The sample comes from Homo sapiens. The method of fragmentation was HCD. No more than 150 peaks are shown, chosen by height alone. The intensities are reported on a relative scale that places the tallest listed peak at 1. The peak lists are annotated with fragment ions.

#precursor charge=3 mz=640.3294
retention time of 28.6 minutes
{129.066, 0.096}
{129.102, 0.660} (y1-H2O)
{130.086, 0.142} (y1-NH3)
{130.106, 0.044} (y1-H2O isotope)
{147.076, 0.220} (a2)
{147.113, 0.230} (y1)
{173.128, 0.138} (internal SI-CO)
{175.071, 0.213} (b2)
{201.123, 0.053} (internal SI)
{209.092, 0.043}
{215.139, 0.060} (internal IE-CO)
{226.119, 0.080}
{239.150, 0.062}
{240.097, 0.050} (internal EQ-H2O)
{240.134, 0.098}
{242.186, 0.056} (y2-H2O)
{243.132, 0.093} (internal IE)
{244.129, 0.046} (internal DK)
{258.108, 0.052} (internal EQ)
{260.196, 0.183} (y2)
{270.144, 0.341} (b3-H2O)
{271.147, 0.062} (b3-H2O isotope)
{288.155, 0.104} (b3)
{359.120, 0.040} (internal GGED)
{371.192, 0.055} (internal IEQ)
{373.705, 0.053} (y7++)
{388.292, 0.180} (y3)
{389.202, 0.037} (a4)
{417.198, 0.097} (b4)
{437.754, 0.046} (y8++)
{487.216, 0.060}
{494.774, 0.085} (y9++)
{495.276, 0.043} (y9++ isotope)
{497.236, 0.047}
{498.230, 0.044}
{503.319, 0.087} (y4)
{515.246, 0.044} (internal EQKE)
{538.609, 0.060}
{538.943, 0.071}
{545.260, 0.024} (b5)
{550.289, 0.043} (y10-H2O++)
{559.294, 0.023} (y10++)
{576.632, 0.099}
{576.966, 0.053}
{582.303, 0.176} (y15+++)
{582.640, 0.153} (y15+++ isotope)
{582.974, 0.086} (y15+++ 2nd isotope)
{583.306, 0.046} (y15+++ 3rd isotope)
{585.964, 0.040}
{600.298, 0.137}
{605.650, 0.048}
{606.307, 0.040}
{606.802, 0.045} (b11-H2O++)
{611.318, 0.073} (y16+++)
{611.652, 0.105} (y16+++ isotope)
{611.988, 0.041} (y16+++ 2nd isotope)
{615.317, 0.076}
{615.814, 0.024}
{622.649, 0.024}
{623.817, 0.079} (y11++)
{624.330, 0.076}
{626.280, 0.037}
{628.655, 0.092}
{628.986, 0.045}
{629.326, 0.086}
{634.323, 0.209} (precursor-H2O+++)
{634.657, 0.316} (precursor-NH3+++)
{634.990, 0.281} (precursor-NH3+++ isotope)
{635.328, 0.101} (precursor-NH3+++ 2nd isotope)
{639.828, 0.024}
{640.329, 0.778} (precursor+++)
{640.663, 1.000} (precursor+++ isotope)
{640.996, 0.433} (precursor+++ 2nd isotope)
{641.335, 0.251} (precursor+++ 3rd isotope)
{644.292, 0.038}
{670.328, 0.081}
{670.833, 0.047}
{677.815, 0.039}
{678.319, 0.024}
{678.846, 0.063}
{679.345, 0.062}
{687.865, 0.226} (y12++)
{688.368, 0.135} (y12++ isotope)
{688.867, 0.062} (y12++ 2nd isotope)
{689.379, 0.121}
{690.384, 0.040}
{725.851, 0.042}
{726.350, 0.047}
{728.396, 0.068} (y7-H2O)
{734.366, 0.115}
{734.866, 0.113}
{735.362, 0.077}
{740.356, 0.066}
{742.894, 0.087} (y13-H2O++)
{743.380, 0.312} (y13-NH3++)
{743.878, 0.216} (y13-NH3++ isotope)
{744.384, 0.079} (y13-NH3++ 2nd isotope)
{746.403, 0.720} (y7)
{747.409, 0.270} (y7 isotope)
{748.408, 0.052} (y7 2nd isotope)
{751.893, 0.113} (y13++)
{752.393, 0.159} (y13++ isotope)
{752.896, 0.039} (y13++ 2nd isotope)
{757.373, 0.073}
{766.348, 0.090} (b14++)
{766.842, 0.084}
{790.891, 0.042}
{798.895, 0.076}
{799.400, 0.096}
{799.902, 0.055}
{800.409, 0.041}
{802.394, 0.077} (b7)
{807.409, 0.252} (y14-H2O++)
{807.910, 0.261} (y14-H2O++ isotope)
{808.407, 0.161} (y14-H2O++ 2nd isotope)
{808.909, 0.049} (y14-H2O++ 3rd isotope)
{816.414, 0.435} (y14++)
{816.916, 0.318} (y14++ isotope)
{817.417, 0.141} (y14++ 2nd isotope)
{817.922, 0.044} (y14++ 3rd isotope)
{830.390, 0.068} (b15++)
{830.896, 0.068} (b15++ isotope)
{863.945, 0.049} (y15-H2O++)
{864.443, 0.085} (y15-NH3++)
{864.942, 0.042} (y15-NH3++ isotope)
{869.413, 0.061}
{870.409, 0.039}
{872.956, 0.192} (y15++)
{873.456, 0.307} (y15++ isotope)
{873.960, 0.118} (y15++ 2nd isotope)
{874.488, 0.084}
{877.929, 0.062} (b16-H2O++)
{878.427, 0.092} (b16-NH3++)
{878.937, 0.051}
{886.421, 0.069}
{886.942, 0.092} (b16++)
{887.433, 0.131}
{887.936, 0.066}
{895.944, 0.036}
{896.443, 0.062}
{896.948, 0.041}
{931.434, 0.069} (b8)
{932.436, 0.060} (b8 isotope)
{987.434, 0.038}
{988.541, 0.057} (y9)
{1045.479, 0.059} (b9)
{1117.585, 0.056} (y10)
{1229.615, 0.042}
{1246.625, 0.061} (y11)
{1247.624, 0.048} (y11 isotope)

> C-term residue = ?
Lysine (K).

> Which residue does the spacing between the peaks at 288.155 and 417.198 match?
Here the gap is 129.043, a match for glutamate (E) with its residue mass of 129.043.

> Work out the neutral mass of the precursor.
1917.966 Da, which is the difference m/z − 1.00728 multiplied by 3.

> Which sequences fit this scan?
SSIEQKEENKGGEDKLK
Probability correct: 99%
Runners-up: none